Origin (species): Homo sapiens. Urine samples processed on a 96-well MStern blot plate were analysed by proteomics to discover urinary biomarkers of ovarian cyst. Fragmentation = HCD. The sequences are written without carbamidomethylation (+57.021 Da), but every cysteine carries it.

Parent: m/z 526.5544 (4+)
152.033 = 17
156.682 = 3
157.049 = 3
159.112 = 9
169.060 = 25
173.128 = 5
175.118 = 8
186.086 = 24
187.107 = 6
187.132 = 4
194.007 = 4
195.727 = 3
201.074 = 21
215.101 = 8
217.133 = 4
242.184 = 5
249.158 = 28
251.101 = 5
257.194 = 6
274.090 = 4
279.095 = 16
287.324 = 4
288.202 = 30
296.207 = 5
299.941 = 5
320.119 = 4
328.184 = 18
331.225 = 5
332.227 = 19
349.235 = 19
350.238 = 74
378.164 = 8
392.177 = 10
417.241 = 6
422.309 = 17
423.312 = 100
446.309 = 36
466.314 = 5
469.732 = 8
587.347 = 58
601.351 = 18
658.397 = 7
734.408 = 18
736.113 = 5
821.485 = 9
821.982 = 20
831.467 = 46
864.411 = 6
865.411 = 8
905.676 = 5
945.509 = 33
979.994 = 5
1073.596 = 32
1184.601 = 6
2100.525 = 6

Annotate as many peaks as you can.
y(1) 175.118
y(2) 288.202
y(3) 417.241
y(5) 587.347
y(6) 734.408
y(7) 831.467
y(8) 945.509
y(9) 1073.596
y(10)²⁺ 601.351
y(14)²⁺ 821.485
b(2) 186.086
b(2)-NH3 169.060
DVL internal 328.184
YDV internal 378.164
LYD internal 392.177

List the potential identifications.
1. GQLYDVLIKKNPFGIEIR (confident, 99%)

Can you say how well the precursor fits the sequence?
Calculated m/z: 526.5545; error: -0.2 ppm.

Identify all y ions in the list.
y1, y2, y3, y5, y6, y7, y8, y9, y10 and y14.

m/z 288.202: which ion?
Ion y(2) is the peak at m/z 288.202: the last 2 residues (IR), charge 1+.

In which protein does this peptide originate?
Maltase-glucoamylase (MGAM, O43451), residues 1080 to 1097.